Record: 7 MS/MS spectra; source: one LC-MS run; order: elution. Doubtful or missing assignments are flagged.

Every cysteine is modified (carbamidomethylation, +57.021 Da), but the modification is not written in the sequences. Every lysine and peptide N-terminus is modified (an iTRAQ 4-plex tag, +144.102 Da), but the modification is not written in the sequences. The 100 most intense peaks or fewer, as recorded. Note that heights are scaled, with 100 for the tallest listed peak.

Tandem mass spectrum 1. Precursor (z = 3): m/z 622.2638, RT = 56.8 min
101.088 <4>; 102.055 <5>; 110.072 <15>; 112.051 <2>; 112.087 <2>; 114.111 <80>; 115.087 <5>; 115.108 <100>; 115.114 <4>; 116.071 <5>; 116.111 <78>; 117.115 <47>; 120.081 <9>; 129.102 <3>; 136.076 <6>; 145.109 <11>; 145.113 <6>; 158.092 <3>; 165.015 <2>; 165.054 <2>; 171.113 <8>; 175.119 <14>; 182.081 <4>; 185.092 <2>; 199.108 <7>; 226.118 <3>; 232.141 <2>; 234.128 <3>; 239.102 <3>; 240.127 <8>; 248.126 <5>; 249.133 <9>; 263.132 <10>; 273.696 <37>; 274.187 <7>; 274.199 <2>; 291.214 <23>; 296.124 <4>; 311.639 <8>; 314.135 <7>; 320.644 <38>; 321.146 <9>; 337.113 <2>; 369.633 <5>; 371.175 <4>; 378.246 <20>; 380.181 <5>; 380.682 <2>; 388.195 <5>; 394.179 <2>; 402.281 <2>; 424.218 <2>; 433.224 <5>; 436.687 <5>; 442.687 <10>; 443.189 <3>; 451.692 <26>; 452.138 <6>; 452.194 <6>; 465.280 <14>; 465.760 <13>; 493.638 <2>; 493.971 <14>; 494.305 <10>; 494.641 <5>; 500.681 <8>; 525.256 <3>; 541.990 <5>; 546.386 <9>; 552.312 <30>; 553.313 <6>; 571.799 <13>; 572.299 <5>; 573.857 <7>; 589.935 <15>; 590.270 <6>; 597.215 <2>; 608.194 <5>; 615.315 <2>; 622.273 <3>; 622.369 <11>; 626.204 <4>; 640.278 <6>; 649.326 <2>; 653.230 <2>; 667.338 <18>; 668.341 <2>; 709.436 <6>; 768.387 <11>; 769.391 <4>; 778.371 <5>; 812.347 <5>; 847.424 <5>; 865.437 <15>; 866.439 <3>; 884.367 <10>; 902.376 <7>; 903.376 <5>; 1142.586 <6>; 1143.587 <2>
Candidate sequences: {"SS(+79.97)SHDFDPTDSSSK": "50%", "SSS(+79.97)HDFDPTDSSSK": "40%", "S(+79.97)SSHDFDPTDSSSK": "5%"}
From protein: Rho guanine nucleotide exchange factor 12 (Arhgef12, Q8R4H2)
Fragment matches (best match): 110.07 [Imm-H], 114.11 [reporter ion], 115.11 [reporter ion], 115.11 [reporter ion], 116.11 [reporter ion], 117.12 [reporter ion], 120.08 [Imm-F], 145.11 [intact tag], 171.11 [internal PT-CO], 199.11 [internal PT], 232.14 [b1], 263.13 [b4-H3PO4²⁺], 274.19 [y1-NH3], 291.21 [y1], 296.12 [internal DPT-H2O], 314.14 [internal DPT], 320.64 [b5-H3PO4²⁺], 321.15 [b5-H3PO4²⁺ iso1], 369.63 [b5²⁺], 378.25 [y2], 388.20 [b3-H3PO4], 394.18 [b6-H3PO4²⁺], 424.22 [y7-H2O²⁺], 433.22 [y7²⁺], 451.69 [b7-H3PO4²⁺], 452.19 [b7-H3PO4²⁺ iso1], 465.28 [y3], 500.68 [b7²⁺], 525.26 [b4-H3PO4], 552.31 [y4], 553.31 [y4 iso1], 640.28 [b5-H3PO4], 649.33 [y5-H2O], 667.34 [y5], 668.34 [y5 iso1], 768.39 [y6], 769.39 [y6 iso1], 847.42 [y7-H2O], 865.44 [y7], 866.44 [y7 iso1], 902.38 [b7-H3PO4], 903.38 [b7-H3PO4 iso1]

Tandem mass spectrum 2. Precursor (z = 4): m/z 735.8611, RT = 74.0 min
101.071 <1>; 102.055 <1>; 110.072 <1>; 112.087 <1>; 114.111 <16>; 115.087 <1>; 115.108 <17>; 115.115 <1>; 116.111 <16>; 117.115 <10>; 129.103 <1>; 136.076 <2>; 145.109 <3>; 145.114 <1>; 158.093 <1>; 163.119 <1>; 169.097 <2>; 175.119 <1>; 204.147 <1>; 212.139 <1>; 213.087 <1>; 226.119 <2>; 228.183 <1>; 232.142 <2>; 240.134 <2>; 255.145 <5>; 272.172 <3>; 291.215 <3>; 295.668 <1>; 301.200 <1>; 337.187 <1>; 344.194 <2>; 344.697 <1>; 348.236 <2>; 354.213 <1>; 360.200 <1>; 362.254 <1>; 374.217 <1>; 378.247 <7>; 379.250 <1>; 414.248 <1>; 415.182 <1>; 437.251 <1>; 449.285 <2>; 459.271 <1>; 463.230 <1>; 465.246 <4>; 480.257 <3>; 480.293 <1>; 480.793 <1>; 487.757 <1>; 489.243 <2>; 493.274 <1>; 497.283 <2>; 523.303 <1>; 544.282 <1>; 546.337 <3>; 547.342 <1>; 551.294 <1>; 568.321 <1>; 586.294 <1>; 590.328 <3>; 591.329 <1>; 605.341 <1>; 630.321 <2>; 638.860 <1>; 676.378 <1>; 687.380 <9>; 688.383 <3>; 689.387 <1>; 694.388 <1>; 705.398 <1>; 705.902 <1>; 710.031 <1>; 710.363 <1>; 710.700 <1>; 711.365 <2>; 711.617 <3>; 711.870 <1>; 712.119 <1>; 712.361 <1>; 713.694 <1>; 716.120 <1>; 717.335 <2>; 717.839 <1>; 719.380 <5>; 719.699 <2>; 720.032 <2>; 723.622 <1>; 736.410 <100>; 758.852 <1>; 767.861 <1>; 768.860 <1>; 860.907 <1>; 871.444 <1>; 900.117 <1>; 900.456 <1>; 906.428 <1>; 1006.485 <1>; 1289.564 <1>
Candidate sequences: {"SLS(+79.97)TDTSRQESDTVSYKPPDSK": "80%", "SLST(+79.97)DTSRQESDTVSYKPPDSK": "15%"}
From protein: Testis-expressed protein 2 (Tex2, Q6ZPJ0)
Fragment matches (best match): 101.07 [Imm-Q], 102.06 [Imm-E], 112.09 [Imm-R-NH3], 114.11 [reporter ion], 115.11 [reporter ion], 115.12 [reporter ion], 116.11 [reporter ion], 117.12 [reporter ion], 136.08 [Imm-Y], 145.11 [intact tag], 204.15 [a1], 232.14 [b1], 291.22 [y1], 295.67 [y4²⁺], 344.19 [y5²⁺], 344.70 [y5²⁺ iso1], 378.25 [y2], 379.25 [y2 iso1], 414.25 [b3-H3PO4], 480.29 [y6²⁺], 480.79 [y6²⁺ iso1], 487.76 [b8-H3PO4²⁺], 493.27 [y3], 523.30 [internal SYK], 590.33 [y4], 591.33 [y4 iso1], 605.34 [y8²⁺], 630.32 [b5-H3PO4], 687.38 [y5], 688.38 [y5 iso1], 689.39 [y5 iso2], 705.40 [y10²⁺], 705.90 [y10²⁺ iso1], 711.37 [precursor-H3PO4⁴⁺], 711.62 [precursor-H3PO4⁴⁺ iso1], 711.87 [precursor-H3PO4⁴⁺ iso2], 712.12 [precursor-H3PO4⁴⁺ iso3], 717.34 [b12-H3PO4²⁺], 717.84 [b12-H3PO4²⁺ iso1], 767.86 [b13-H3PO4²⁺], 860.91 [b15-H3PO4²⁺]

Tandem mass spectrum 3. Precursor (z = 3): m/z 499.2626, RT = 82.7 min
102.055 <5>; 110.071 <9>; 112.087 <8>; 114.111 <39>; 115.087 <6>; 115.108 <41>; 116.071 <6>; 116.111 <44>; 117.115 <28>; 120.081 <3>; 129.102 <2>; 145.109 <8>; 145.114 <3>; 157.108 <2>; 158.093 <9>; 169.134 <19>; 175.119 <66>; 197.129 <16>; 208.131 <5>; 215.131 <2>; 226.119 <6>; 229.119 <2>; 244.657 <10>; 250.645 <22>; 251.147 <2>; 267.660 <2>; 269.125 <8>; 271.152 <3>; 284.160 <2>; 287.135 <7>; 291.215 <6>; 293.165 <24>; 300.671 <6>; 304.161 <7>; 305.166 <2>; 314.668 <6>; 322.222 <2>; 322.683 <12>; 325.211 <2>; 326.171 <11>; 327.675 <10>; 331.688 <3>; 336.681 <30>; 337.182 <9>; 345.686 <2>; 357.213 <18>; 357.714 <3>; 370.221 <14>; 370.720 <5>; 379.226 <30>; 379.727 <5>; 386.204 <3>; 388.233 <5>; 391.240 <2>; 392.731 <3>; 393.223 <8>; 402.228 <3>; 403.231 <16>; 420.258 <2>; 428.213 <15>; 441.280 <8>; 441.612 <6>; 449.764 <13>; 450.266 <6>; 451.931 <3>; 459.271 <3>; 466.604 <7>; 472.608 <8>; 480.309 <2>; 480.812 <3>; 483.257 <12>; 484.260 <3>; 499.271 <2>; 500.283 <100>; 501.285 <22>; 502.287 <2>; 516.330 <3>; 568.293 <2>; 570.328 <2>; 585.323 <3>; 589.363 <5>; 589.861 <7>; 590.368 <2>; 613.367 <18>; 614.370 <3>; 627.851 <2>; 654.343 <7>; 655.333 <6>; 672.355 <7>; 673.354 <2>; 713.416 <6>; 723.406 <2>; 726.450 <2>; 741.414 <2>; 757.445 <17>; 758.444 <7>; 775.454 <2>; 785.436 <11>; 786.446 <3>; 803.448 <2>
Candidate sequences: {"NRTS(+79.97)SIIPVER": "85%", "NRTSS(+79.97)IIPVER": "10%"}
Monoisotopic mass: 1494.7677 Da; Explained intensity: 54%; Bond coverage: 7 of 10; From protein: Receptor-type tyrosine-protein phosphatase zeta (Ptprz1, B9EKR1)
Fragment matches (best match): 102.06 [Imm-E], 112.09 [Imm-R-NH3], 114.11 [reporter ion], 115.11 [reporter ion], 116.11 [reporter ion], 117.12 [reporter ion], 145.11 [intact tag], 157.11 [y1-H2O], 158.09 [y1-NH3], 169.13 [internal PV-CO], 175.12 [y1], 197.13 [internal PV], 208.13 [b2²⁺], 229.12 [internal VE], 250.65 [y4²⁺], 251.15 [y4²⁺ iso1], 287.14 [y2-NH3], 293.17 [b4-H3PO4²⁺], 304.16 [y2], 305.17 [y2 iso1], 326.17 [internal PVE], 336.68 [b5-H3PO4²⁺], 337.18 [b5-H3PO4²⁺ iso1], 386.20 [y3-NH3], 393.22 [b6-H3PO4²⁺], 403.23 [y3], 449.76 [b7-H3PO4²⁺], 450.27 [b7-H3PO4²⁺ iso1], 466.60 [precursor-H3PO4³⁺], 483.26 [y4-NH3], 484.26 [y4-NH3 iso1], 570.33 [y10-H3PO4²⁺], 585.32 [b4-H3PO4], 613.37 [y5], 614.37 [y5 iso1], 672.36 [b5-H3PO4], 673.35 [b5-H3PO4 iso1], 726.45 [y6], 785.44 [b6-H3PO4], 786.45 [b6-H3PO4 iso1]

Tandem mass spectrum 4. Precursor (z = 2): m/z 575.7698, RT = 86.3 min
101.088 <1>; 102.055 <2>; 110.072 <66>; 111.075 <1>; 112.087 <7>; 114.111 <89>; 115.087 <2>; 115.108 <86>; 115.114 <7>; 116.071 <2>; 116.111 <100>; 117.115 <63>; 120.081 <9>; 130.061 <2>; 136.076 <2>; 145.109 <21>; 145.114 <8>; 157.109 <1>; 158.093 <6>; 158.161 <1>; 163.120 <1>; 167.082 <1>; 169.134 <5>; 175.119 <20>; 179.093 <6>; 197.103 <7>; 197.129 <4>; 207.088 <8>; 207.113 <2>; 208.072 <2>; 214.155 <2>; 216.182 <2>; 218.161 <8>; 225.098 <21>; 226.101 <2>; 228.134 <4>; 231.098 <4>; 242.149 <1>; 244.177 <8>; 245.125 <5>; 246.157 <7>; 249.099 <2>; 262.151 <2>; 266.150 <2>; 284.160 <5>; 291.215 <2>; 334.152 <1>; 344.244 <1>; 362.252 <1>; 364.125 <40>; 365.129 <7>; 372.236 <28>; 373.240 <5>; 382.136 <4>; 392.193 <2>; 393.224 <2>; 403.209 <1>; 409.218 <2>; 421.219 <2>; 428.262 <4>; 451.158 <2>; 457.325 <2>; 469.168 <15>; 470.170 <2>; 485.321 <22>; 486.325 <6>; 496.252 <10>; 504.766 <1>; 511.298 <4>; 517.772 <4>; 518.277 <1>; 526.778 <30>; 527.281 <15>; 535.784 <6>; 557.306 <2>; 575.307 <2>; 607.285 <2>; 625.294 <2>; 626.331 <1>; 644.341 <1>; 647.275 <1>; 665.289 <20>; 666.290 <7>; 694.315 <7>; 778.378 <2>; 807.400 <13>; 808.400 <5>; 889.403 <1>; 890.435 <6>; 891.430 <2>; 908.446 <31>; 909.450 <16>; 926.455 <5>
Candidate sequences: {"TLS(+79.97)ESFSR": "99%"}
Monoisotopic mass: 1149.5189 Da; Explained intensity: 55%; Bond coverage: 6 of 7; From protein: Cyclin-dependent kinase 14 (Cdk14, O35495)
Fragment matches: 102.06 [Imm-E], 112.09 [Imm-R-NH3], 114.11 [reporter ion], 115.11 [reporter ion], 115.11 [reporter ion], 116.11 [reporter ion], 117.12 [reporter ion], 120.08 [Imm-F], 145.11 [intact tag], 157.11 [y1-H2O], 158.09 [y1-NH3], 175.12 [y1], 218.16 [a1], 245.13 [y2-NH3], 246.16 [b1], 262.15 [y2], 392.19 [y3-NH3], 409.22 [y3], 428.26 [b3-H3PO4], 496.25 [y4], 526.78 [precursor-H3PO4²⁺], 527.28 [precursor-H3PO4²⁺ iso1], 557.31 [b4-H3PO4], 607.29 [y5-H2O], 625.29 [y5], 644.34 [b5-H3PO4], 694.32 [y6-H3PO4], 807.40 [y7-H3PO4], 808.40 [y7-H3PO4 iso1]

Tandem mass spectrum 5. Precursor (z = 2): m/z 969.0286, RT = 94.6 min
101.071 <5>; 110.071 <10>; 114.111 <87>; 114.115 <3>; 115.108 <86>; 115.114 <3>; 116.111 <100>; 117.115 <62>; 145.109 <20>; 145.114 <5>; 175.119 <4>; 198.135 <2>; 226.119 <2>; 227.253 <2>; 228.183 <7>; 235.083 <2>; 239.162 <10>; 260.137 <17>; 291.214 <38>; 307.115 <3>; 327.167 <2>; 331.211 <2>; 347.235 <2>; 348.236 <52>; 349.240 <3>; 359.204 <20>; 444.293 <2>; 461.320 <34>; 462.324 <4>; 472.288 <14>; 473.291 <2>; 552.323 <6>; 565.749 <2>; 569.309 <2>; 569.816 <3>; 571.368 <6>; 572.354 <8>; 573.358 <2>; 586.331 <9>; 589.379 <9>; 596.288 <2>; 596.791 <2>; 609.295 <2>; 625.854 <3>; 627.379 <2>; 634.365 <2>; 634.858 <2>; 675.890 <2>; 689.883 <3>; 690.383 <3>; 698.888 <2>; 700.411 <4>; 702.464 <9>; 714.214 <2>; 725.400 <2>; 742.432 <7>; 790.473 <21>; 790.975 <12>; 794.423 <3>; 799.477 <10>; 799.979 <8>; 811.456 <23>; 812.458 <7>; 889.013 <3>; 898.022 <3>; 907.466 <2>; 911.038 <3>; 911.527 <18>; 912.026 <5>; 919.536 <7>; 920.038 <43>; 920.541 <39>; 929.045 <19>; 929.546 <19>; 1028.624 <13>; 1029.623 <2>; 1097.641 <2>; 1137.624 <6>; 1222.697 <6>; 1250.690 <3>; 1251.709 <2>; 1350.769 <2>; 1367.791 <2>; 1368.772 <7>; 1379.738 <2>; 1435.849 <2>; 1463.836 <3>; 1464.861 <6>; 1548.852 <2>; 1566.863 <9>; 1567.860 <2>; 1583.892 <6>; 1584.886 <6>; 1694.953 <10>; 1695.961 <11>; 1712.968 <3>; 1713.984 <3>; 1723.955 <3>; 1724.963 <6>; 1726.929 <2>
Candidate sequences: {"DVINRS(+79.97)PTQLQLGK": "99%"}
Monoisotopic mass: 1936.0387 Da; Explained intensity: 74%; Bond coverage: 11 of 13; From protein: Rho GTPase-activating protein 32 (Arhgap32, Q811P8)
Fragment matches: 101.07 [Imm-Q], 114.11 [reporter ion], 114.12 [reporter ion], 115.11 [reporter ion], 115.11 [reporter ion], 116.11 [reporter ion], 117.12 [reporter ion], 145.11 [intact tag], 260.14 [b1], 291.21 [y1], 327.17 [internal PTQ], 331.21 [a2], 348.24 [y2], 349.24 [y2 iso1], 359.20 [b2], 444.29 [a3], 461.32 [y3], 462.32 [y3 iso1], 472.29 [b3], 473.29 [b3 iso1], 569.31 [b4-NH3], 571.37 [y4-H2O], 572.35 [y4-NH3], 573.36 [y4-NH3 iso1], 586.33 [b4], 589.38 [y4], 609.30 [b9-H2O²⁺], 625.85 [b10-H3PO4²⁺], 627.38 [y10-H3PO4²⁺], 689.88 [b11-H3PO4²⁺], 690.38 [b11-H3PO4²⁺ iso1], 702.46 [y5], 725.40 [b5-NH3], 742.43 [b5], 790.47 [y13-H3PO4²⁺], 790.98 [y13-H3PO4²⁺ iso1], 811.46 [b6-H3PO4], 812.46 [b6-H3PO4 iso1], 920.04 [precursor-H3PO4²⁺], 920.54 [precursor-H3PO4²⁺ iso1], 1028.62 [y8], 1029.62 [y8 iso1], 1097.64 [y9-H3PO4], 1250.69 [b10-H3PO4], 1367.79 [y11-H3PO4], 1548.85 [b13-H3PO4]

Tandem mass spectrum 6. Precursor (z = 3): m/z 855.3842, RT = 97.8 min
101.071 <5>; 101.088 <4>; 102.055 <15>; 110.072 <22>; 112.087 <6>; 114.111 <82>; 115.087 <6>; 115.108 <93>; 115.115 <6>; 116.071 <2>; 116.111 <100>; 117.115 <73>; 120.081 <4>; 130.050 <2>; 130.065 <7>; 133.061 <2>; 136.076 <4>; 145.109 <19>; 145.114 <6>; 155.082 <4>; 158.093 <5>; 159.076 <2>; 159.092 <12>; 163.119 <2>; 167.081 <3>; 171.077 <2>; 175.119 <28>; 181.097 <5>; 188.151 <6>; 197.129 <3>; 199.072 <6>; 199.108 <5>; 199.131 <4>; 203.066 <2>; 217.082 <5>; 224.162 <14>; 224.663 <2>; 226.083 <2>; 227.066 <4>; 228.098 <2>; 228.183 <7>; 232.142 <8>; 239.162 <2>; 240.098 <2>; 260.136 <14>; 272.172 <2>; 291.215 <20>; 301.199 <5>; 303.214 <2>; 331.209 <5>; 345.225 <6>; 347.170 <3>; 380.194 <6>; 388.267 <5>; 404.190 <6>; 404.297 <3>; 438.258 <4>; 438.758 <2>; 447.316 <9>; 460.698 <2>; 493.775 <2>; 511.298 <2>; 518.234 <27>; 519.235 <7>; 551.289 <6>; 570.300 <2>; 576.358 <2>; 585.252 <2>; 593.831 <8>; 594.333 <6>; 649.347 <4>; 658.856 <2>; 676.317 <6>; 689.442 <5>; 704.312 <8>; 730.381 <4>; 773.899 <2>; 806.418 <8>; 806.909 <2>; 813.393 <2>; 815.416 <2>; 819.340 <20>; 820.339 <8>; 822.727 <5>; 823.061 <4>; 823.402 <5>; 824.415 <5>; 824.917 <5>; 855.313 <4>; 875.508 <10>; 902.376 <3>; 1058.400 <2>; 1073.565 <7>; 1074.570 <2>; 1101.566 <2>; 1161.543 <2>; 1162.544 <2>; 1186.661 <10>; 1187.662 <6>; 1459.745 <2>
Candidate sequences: {"DSGNWDTSGSELS(+79.97)EGELEKR": "99%"}
Monoisotopic mass: 2563.1319 Da; Explained intensity: 76%; Bond coverage: 11 of 19; From protein: Pre-mRNA-processing factor 40 homolog A (Prpf40a, Q9R1C7)
Fragment matches: 102.06 [Imm-E], 112.09 [Imm-R-NH3], 114.11 [reporter ion], 115.11 [reporter ion], 115.12 [reporter ion], 116.11 [reporter ion], 117.12 [reporter ion], 145.11 [intact tag], 158.09 [y1-NH3], 159.09 [Imm-W], 175.12 [y1], 199.07 [internal DT-H2O], 217.08 [internal DT], 224.16 [y2²⁺], 224.66 [y2²⁺ iso1], 232.14 [a1], 260.14 [b1], 345.23 [y4²⁺], 347.17 [b2], 404.19 [b3], 438.26 [y6²⁺], 438.76 [y6²⁺ iso1], 447.32 [y2], 493.78 [y7-H2O²⁺], 518.23 [b4], 519.24 [b4 iso1], 576.36 [y3], 593.83 [y9-H3PO4²⁺], 594.33 [y9-H3PO4²⁺ iso1], 676.32 [a5], 689.44 [y4], 704.31 [b5], 730.38 [y12-H3PO4²⁺], 773.90 [y13-H3PO4²⁺], 819.34 [b6], 820.34 [b6 iso1], 822.73 [precursor-H3PO4³⁺], 823.06 [precursor-H3PO4³⁺ iso1], 823.40 [precursor-H3PO4³⁺ iso2], 824.42 [y14-H3PO4²⁺], 824.92 [y14-H3PO4²⁺ iso1], 875.51 [y6], 902.38 [b7-H2O], 1073.57 [y8-H3PO4], 1074.57 [y8-H3PO4 iso1], 1186.66 [y9-H3PO4], 1187.66 [y9-H3PO4 iso1], 1459.75 [y12-H3PO4]

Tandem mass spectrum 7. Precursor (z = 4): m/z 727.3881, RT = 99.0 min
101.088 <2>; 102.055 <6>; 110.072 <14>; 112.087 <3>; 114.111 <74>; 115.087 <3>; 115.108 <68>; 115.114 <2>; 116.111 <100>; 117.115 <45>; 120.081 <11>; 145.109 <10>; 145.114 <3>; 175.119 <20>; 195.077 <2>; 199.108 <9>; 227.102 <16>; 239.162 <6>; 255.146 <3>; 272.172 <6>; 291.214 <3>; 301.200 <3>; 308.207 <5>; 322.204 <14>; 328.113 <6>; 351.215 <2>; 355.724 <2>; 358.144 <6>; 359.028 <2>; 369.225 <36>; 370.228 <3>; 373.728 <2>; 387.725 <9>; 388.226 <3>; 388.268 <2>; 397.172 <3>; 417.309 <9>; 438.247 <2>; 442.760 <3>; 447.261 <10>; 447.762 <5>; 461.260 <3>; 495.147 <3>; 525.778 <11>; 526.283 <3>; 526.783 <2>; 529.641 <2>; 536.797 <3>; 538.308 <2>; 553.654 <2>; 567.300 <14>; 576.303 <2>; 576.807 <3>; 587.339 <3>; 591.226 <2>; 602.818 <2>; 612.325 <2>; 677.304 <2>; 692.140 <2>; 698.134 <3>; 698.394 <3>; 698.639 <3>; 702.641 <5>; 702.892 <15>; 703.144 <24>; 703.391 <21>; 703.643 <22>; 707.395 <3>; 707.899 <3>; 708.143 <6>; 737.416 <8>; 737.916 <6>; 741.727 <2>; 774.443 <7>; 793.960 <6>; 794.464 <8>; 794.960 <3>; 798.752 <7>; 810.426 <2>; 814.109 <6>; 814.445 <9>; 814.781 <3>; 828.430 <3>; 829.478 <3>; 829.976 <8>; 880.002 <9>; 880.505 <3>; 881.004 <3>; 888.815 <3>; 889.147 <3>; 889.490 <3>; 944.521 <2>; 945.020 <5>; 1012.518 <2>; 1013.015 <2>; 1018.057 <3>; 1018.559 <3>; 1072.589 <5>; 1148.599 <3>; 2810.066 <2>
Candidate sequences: {"KPEMFETAIKESTSSKS(+79.97)PPR": "98%"}
Monoisotopic mass: 2905.5108 Da; Explained intensity: 78%; Bond coverage: 9 of 19; From protein: General transcription factor II-I (Gtf2i, Q9ESZ8)
Fragment matches: 102.06 [Imm-E], 112.09 [Imm-R-NH3], 114.11 [reporter ion], 115.11 [reporter ion], 115.11 [reporter ion], 116.11 [reporter ion], 117.12 [reporter ion], 120.08 [Imm-F], 145.11 [intact tag], 175.12 [y1], 199.11 [internal PE-CO], 227.10 [internal PE], 255.15 [y2-NH3], 272.17 [y2], 322.20 [b3²⁺], 351.22 [y3-H2O], 355.72 [y5-H3PO4²⁺], 358.14 [internal PEM], 369.23 [y3], 370.23 [y3 iso1], 387.73 [b4²⁺], 388.23 [b4²⁺ iso1], 417.31 [b1], 438.25 [y4-H3PO4], 442.76 [y7-H3PO4²⁺], 461.26 [b5²⁺], 525.78 [b6²⁺], 526.28 [b6²⁺ iso1], 526.78 [b6²⁺ iso2], 536.80 [y9-H3PO4²⁺], 567.30 [b7-H2O²⁺], 576.30 [b7²⁺], 576.81 [b7²⁺ iso1], 602.82 [b8-H2O²⁺], 702.89 [precursor-H3PO4⁴⁺], 703.14 [precursor-H3PO4⁴⁺ iso1], 703.39 [precursor-H3PO4⁴⁺ iso2], 703.64 [precursor-H3PO4⁴⁺ iso3], 737.42 [y11-H3PO4²⁺], 737.92 [y11-H3PO4²⁺ iso1], 774.44 [b4], 793.96 [y12-H3PO4²⁺], 794.46 [y12-H3PO4²⁺ iso1], 794.96 [y12-H3PO4²⁺ iso2], 829.48 [y13-H3PO4²⁺], 880.00 [y14-H3PO4²⁺], 880.51 [y14-H3PO4²⁺ iso1], 881.00 [y14-H3PO4²⁺ iso2], 944.52 [y15-H3PO4²⁺], 1018.06 [y16-H3PO4²⁺], 1018.56 [y16-H3PO4²⁺ iso1], 1072.59 [y9-H3PO4]

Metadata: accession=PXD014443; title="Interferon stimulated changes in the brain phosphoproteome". Sample species: Mus musculus. Conditions of this sample: material: primary astrocytes; extract: singly phosphorylated peptides; fraction: 2. The protease used was trypsin. Instrument for these spectra: Q Exactive.